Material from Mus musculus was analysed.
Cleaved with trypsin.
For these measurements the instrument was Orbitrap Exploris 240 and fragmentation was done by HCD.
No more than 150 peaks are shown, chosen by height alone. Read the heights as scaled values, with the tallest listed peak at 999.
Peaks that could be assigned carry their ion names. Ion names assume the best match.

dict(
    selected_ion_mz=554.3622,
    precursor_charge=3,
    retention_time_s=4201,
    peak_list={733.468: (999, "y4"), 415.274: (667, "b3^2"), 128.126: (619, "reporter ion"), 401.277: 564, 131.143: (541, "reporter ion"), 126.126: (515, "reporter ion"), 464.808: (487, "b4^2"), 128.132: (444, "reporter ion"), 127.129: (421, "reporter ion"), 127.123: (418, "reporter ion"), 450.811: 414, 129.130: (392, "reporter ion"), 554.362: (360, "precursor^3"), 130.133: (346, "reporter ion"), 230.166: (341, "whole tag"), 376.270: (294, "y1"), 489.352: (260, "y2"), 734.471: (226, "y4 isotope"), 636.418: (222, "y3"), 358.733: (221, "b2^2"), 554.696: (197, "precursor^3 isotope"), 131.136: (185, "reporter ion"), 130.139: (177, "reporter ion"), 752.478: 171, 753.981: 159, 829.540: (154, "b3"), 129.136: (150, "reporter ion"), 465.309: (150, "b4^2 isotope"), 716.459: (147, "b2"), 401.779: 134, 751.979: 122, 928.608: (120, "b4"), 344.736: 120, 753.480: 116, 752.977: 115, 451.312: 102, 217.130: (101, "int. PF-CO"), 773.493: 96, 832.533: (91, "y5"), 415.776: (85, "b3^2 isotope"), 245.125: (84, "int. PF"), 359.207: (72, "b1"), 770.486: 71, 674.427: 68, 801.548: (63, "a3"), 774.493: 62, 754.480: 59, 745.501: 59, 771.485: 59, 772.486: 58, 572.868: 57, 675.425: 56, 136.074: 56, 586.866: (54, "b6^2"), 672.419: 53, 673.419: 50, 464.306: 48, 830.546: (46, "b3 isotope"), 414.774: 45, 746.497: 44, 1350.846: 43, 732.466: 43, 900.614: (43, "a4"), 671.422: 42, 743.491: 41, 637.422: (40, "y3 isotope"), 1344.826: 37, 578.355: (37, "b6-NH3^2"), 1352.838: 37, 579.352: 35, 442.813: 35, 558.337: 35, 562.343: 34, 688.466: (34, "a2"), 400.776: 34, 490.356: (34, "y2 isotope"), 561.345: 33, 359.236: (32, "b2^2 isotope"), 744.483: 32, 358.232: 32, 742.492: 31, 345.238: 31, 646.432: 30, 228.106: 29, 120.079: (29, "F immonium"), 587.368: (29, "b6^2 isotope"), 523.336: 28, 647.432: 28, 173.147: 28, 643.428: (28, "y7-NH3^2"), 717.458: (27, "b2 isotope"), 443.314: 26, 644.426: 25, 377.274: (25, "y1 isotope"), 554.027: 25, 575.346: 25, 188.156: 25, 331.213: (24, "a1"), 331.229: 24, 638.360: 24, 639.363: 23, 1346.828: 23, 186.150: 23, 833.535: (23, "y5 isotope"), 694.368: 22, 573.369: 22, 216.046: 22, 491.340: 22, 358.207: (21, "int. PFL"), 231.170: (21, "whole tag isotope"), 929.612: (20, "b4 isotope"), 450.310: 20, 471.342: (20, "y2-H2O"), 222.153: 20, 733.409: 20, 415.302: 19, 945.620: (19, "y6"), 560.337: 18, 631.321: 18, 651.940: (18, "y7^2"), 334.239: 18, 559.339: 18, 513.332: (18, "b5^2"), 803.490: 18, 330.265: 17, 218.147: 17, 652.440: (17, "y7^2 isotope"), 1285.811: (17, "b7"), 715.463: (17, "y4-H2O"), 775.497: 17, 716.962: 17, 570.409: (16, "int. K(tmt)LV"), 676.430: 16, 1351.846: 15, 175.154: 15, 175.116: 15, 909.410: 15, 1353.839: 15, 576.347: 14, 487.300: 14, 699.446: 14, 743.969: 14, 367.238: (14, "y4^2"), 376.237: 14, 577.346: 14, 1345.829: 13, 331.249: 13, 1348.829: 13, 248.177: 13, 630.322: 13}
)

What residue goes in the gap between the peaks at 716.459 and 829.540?
Gap: 113.081 | Match: leucine or isoleucine (L/I) | Residue mass: 113.084

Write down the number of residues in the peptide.
The peptide has 8 residues.

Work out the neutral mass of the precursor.
Computed: 1660.065 Da. Method: (m/z − 1.00728) × 3.

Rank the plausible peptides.
(tmt)-EK(tmt)LVPFLK(tmt) (confidence 0.99)

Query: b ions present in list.
b1, b2, b3, b4, b5, b6 and b7.

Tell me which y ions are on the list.
y1, y2, y3, y4, y5, y6 and y7.

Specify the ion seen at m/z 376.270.
mz=376.270; ion=y1; description=the last residue (K), charge 1+

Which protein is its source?
Eukaryotic peptide chain release factor GTP-binding subunit ERF3B (Gspt2, Q149F3), residues 372 to 379; it is shared, with other genes numbering 1.